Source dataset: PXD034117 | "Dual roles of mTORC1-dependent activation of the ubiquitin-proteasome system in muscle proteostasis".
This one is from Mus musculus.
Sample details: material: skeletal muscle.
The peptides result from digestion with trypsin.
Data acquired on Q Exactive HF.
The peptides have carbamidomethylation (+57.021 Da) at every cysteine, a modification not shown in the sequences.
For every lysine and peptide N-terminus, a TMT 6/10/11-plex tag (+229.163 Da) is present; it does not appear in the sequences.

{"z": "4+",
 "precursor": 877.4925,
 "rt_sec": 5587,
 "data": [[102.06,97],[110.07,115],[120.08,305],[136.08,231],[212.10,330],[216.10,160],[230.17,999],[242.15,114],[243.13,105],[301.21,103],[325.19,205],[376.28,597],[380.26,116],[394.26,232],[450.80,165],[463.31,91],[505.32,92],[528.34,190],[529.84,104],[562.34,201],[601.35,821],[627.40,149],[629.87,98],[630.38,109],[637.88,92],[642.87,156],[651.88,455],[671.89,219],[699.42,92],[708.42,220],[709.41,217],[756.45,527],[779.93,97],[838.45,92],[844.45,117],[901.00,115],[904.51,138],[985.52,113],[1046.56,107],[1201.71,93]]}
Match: AKELWDTLYQLETDKFEFGEK
Probability correct: 99%
Also possible: none
Precursor error: +7.2 ppm
Bond coverage: 16 of 20
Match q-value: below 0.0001
Source protein: Troponin T, fast skeletal muscle (Tnnt3, Q9QZ47)
Fragment matches: 230.17 intact tag, 601.35 b(6)++, 376.28 y(1)+, 651.88 b(7)++, 120.08 imm F, 394.26 b(3)++, 136.08 imm Y, 708.42 b(8)++, 671.89 y(7)++, 709.41 y(4)+, 562.34 y(3)+, 450.80 b(4)++, 642.87 b(7)-H2O++, 844.45 y(10)++, 901.00 y(11)++, 242.15 int QL, 985.52 y(6)+, 1046.56 y(13)++, 243.13 int EL, 301.21 b(1)+, 779.93 y(9)++, 102.06 imm E, 1201.71 b(6)+, 838.45 y(5)+, 699.42 b(8)-H2O++, 505.32 y(2)+